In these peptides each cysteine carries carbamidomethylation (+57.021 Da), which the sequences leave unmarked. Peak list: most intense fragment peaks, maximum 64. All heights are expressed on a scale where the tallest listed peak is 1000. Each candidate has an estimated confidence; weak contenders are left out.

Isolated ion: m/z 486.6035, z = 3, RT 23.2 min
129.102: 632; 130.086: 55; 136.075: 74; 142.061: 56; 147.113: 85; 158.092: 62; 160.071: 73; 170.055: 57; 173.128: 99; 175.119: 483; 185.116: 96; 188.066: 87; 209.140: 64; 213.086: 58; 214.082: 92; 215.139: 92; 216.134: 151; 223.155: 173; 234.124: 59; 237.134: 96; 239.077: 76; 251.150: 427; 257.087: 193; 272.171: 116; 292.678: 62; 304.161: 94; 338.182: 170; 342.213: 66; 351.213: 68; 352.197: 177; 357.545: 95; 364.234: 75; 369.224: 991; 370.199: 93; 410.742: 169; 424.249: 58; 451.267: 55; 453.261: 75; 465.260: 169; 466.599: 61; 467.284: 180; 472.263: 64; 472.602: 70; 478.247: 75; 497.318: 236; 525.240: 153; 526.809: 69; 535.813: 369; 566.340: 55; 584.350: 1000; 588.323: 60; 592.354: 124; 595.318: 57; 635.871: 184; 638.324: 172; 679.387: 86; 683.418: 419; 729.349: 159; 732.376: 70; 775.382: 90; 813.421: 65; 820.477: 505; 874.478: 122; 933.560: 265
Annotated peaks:
- y1 +R, 175.119
- y2 +P, 272.171
- y3 +P, 369.224
- y3(2+), 185.116
- y4 +K, 497.318
- y5 +S, 584.350
- y5(2+), 292.678
- y6 +V, 683.418
- y6(2+), 342.213
- y7 +H, 820.477
- y7(2+), 410.742
- y8 +L, 933.560
- y8(2+), 467.284
- y9(2+) +H, 535.813
- y10(2+) +L, 592.354
- y11(2+) +S, 635.871
- y11(3+), 424.249
- y12(2+) +S, 679.387
- y12(3+), 453.261
- b2 +[+43.0058]-GS, 188.066
- b5 +SLH, 525.240
- b6 +L, 638.324
- b7 +H, 775.382
- y1-NH3, 158.092
- y3-H2O, 351.213
- y3-NH3, 352.197
- y5-H2O, 566.340
- y9-H2O(2+), 526.809
- b2-H2O, 170.055
- b3-H2O, 257.087
- a2, 160.071
- int(HV-CO), 209.140
- int(SK), 216.134
- int(LH-CO), 223.155
- int(HV), 237.134
- int(LH), 251.150
- int(SLH), 338.182
- int(LHL), 364.234
- int(SLHL), 451.267
Possible peptides:
#1 [+43.0058]-GSSLHLHVSKPPR - confident
Elemental formula: C63H104N22O18; Theoretical neutral mass: 1456.7899 Da; Precursor error: -0.8 ppm; Bond coverage: 12 of 12; From protein: BOS complex subunit NCLN (NCLN, Q969V3); Organism: Homo sapiens

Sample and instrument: Taxonomy: Homo sapiens. The protease here was trypsin. Fragmentation = HCD.